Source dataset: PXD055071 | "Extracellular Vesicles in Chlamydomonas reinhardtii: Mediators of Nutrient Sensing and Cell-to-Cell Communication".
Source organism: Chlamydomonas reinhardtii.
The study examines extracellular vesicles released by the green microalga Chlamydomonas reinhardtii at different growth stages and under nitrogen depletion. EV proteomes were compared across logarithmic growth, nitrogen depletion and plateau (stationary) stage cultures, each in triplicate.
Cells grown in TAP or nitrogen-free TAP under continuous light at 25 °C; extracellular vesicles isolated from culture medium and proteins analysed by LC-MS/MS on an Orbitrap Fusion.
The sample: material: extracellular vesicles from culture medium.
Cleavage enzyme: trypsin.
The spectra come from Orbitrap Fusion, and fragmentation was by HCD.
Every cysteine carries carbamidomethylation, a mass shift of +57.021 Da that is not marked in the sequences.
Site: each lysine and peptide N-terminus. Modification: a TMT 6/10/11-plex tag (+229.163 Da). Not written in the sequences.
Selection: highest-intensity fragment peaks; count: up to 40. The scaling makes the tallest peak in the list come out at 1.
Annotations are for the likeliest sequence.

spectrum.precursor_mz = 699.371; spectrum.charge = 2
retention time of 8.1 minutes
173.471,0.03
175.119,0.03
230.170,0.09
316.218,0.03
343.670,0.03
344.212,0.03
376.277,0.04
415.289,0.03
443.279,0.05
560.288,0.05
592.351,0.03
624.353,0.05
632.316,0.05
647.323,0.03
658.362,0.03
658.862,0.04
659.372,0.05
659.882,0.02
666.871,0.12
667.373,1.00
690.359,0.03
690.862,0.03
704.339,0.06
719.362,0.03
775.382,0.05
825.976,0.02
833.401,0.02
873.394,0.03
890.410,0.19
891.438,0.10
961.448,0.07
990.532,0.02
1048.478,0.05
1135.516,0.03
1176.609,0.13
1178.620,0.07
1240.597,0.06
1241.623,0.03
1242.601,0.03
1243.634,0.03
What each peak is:
- y1, 376.277
- y3, 592.351
- b1, 344.212
- b2, 443.279
- y7-CH4SO, 990.532
- a1, 316.218
- a2, 415.289
- parent-CH4SO²⁺, 667.373
- parent-H2O²⁺, 690.359
- parent-NH3²⁺, 690.862
- whole tag, 230.170
ID: NVSM[Oxidation]ESEK
Assignment confidence: good
Next best: n/a
Modifications: oxidation on M4
Chemical formula: C52[13C]8H102N12[15N]2O21S
Intensity explained: 47%
Bond coverage: 4 of 7
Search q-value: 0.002
Protein match: Clathrin heavy chain (CHLRE_02g101400v5, A0A2K3E2B8)
Protein positions: 27-34
Protein's organism: Chlamydomonas reinhardtii
Observed mass: 1396.727 Da